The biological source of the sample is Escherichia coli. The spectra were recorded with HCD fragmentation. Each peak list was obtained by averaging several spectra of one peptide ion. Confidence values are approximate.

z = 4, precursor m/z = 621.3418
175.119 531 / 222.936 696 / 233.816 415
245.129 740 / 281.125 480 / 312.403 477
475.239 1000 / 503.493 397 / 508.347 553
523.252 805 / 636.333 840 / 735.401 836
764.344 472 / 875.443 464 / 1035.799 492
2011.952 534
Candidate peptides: {"[+42.0106]-THLELVPVPPVAQLAGVSQHYGK": 0.60}
Fragment matches:
* 875.44 = y8
* 281.13 = b2
* 523.25 = b4
* 636.33 = b5
* 735.40 = b6